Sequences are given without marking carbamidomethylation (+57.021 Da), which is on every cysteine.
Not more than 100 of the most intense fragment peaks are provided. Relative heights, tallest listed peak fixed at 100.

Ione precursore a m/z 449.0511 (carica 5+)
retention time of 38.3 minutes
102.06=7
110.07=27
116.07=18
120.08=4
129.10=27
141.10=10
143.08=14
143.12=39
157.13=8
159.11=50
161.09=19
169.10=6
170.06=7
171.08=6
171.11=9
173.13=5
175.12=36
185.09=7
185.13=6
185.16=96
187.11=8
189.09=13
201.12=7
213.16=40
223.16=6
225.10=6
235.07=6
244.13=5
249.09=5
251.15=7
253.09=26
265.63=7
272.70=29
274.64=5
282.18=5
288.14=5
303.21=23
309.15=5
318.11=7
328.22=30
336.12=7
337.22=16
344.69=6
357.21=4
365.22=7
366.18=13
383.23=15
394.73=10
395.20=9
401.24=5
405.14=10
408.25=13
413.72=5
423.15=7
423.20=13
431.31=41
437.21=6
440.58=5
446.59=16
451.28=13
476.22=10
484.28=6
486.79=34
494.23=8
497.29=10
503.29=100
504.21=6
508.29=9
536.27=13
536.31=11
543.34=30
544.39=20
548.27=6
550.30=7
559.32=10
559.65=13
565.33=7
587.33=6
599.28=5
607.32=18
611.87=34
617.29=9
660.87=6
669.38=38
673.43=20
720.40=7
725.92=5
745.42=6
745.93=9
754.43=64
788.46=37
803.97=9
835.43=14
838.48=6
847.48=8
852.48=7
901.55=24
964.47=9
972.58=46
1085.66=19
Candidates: {"VISTM[+15.9949]SVGIDHLALDEIKKR": "99%"}
Calculated mass: 2240.2199 Da | Error: -0.3 ppm | Explained intensity: 80% | Bonds covered: 17 of 19 | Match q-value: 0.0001 | Order taken from the database: V1-I2, S3-T4
Assignments: imm(E) 102.06; imm(H) 110.07; int(GI-CO) 143.12; int(LA-CO) 157.13; int(SV-CO) 159.11; int(ST-CO) 161.09; int(SV-H2O) 169.10; int(ST-H2O) 171.08; int(GI) 171.11; int(IS-CO) 173.13; y1 175.12; int(LA) 185.13; a2 185.16; int(SV) 187.11; int(ST) 189.09; int(IS) 201.12; b2 213.16; int(HL-CO) 223.16; int(DH-CO) 225.10; int(M[+15.9949]S) 235.07; int(SVG) 244.13; int(TM[+15.9949]) 249.09; int(HL) 251.15; int(DH) 253.09; y4++ 272.70; b3-H2O 282.18; y2 303.21; int(STM[+15.9949]-H2O) 318.11; y5-H2O++ 328.22; int(STM[+15.9949]) 336.12; y5++ 337.22; int(SVGI) 357.21; int(IDH) 366.18; b4-H2O 383.23; y6++ 394.73; b4 401.24; y10+++ 408.25; int(STM[+15.9949]S) 423.15; int(GIDH) 423.20; y3 431.31; int(DHLA) 437.21; y11+++ 446.59; y7++ 451.28; y12+++ 484.28; y8++ 486.79; y13+++ 503.29; y14+++ 536.31; y9++ 543.34; y4 544.39; b5 548.27; y15+++ 565.33; y10++ 611.87; b6-H2O 617.29; y11++ 669.38; y5 673.43; y12++ 725.92; y13-H2O++ 745.42; y13-H2O++ 13C 745.93; y13++ 754.43; y6 788.46; y14++ 803.97; y15-H2O++ 838.48; y15++ 847.48; y7 901.55; y8 972.58; y9 1085.66

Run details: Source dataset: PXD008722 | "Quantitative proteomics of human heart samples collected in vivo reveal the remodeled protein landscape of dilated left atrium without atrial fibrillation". Species of origin: Homo sapiens. Sample conditions: material: right atrium biopsy; clinical group: mitral valve regurgitation; fraction: 5. Proteins were subjected to digestion with trypsin. These are HCD spectra acquired on Q Exactive.